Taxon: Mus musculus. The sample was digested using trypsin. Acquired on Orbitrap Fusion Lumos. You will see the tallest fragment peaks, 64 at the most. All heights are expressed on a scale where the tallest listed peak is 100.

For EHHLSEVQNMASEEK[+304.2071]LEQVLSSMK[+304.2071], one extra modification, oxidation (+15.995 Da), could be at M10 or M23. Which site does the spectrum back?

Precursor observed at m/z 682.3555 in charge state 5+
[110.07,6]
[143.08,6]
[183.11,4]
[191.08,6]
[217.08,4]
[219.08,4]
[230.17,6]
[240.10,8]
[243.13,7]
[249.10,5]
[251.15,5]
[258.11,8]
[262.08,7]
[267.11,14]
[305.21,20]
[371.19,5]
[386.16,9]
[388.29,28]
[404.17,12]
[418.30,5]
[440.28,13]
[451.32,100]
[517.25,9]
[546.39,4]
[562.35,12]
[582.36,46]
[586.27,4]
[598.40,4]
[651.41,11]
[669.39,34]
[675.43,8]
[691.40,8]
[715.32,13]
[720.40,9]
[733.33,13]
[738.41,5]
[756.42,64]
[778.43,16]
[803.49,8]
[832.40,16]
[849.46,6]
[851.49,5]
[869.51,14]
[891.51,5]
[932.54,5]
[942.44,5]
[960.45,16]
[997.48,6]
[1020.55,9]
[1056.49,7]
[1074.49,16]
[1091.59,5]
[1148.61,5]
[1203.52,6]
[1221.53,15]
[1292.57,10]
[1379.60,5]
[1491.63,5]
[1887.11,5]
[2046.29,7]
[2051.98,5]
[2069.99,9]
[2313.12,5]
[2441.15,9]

With the modification at M10, the peptide reads EHHLSEVQNM[+15.9949]ASEEK[+304.2071]LEQVLSSMK[+304.2071]. A fit to y2 at 582.36, y3 at 669.39 and y4 at 756.42 is obtained with M10 and not with M23.

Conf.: near certain
Annotated peaks: imm H (110.07), internal M[+15.9949]A-CO (191.08), internal SE (217.08), internal M[+15.9949]A (219.08), internal EQ-H2O (240.10), internal LE (243.13), b2-H2O (249.10), internal HL (251.15), internal EQ (258.11), internal NM[+15.9949] (262.08), b2 (267.11), tag ion (305.21), internal LEQ (371.19), b3-H2O (386.16), b3 (404.17), y1 (451.32), b4 (517.25), internal K[+304.2071]L (546.39), internal EK[+304.2071] (562.35), y2 (582.36), b5-H2O (586.27), y3 (669.39), internal EK[+304.2071]L (675.43), internal EEK[+304.2071] (691.40), b6-H2O (715.32), b6 (733.33), y4-H2O (738.41), y4 (756.42), internal SEEK[+304.2071] (778.43), internal K[+304.2071]LEQ (803.49), b7 (832.40), y5-H2O (851.49), y5 (869.51), b8-H2O (942.44), b8 (960.45), b9-H2O (1056.49), b9 (1074.49), b10-H2O (1203.52), b10 (1221.53), b11 (1292.57), b12 (1379.60), b13-NH3 (1491.63), b15-H2O (2051.98), b15 (2069.99)